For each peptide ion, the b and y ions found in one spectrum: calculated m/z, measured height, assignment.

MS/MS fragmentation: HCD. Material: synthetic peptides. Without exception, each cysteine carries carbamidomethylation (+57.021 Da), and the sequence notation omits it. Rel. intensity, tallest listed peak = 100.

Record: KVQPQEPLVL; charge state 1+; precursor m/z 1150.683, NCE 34
710.383: 100 b6
795.461: 62 y7
441.307: 60 y4
356.229: 48 b3
1019.588: 31 b9
581.341: 21 b5
920.520: 16 b8
231.170: 12 y2
570.350: 10 y5
923.520: 7 y8
807.436: 5 b7
228.171: 4 b2
453.282: 4 b4
344.254: 2 y3
698.408: 2 y6

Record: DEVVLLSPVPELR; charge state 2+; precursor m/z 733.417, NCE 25
797.452: 100 y7
710.420: 77 y6
344.145: 54 b3
443.214: 52 b4
910.536: 51 y8
556.298: 45 b5
1023.620: 36 y9
669.382: 27 b6
245.077: 23 b2
514.298: 18 y4
756.414: 17 b7
1122.688: 11 y10
288.203: 3 y2
561.848: 3 y10^2
175.119: 2 y1
399.229: 1 y7^2
611.382: 1 y11^2
613.367: 1 y5
952.535: 1 b9

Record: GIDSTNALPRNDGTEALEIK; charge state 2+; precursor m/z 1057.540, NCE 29
260.197: 100 y2
914.974: 73 y17^2
1342.696: 61 y12
1254.607: 57 b12
860.472: 45 y8
806.882: 44 b16^2
1854.883: 44 b18
147.113: 38 y1
389.239: 38 y3
1025.537: 38 b10
927.945: 37 b18^2
573.361: 36 y5
502.324: 31 y4
659.299: 27 b7
772.384: 25 b8
1541.719: 25 b15
1725.840: 24 b17
863.424: 21 b17^2
1612.756: 20 b16
771.363: 19 b15^2
972.487: 16 y18^2
1412.676: 11 b14
286.140: 10 b3
1455.780: 10 y13
702.403: 8 y6
975.499: 8 y9
984.487: 8 b19^2
1139.580: 8 b11
1640.860: 7 y15
706.842: 6 b14^2
820.934: 6 y15^2
1089.542: 6 y10
171.113: 5 b2
373.172: 5 b4
1967.967: 5 b19
588.262: 4 b6
671.852: 4 y12^2
763.912: 4 y14^2
1311.629: 4 b13
1526.817: 3 y14

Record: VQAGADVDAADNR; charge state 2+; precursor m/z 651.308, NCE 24
1074.481: 100 y11
228.134: 70 b2
1003.444: 34 y10
875.385: 23 y8
661.290: 22 y6
299.171: 21 b3
601.773: 13 y12^2
760.358: 12 y7
289.162: 9 y2
546.263: 9 y5
537.744: 8 y11^2
946.422: 8 y9
427.230: 6 b5
475.226: 5 y4
542.257: 5 b6
356.193: 4 b4
404.189: 4 y3
641.325: 4 b7
756.352: 2 b8
1013.453: 2 b11
827.389: 1 b9

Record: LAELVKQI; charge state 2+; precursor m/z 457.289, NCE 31
185.128: 100 b2
388.255: 74 y3
314.171: 73 b3
487.324: 29 y4
260.160: 28 y2
729.451: 27 y6
800.488: 24 y7
132.102: 18 y1
600.408: 18 y5
427.255: 13 b4
782.477: 9 b7
526.324: 6 b5

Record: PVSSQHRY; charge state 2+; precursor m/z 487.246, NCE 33
777.364: 100 y6
876.432: 29 y7
197.128: 16 b2
690.332: 13 y5
389.186: 7 y6^2
475.241: 7 y3
438.720: 6 y7^2
603.300: 5 y4
284.160: 4 b3
338.182: 4 y2
396.709: 4 b7^2
182.081: 3 y1
345.670: 2 y5^2

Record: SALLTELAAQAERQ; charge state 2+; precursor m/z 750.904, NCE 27
272.160: 100 b3
702.353: 49 y6
773.390: 48 y7
1116.564: 38 y10
503.257: 34 y4
303.178: 28 y2
631.316: 26 y5
385.245: 25 b4
886.474: 25 y8
432.220: 21 y3
1015.517: 20 y9
615.335: 16 b6
159.076: 12 b2
486.292: 12 b5
147.076: 11 y1
1229.648: 10 y11
728.419: 8 b7
799.456: 7 b8
1354.733: 4 b13
870.493: 3 b9
558.786: 2 y10^2
998.552: 2 b10
1069.589: 2 b11
671.870: 1 y12^2

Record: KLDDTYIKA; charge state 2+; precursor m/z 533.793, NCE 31
218.150: 100 y2
849.435: 70 b7
736.351: 58 b6
825.399: 36 y7
938.483: 30 y8
242.186: 24 b2
472.240: 18 b4
331.234: 15 y3
573.288: 15 b5
357.213: 12 b3
595.345: 12 y5
710.372: 9 y6
494.297: 3 y4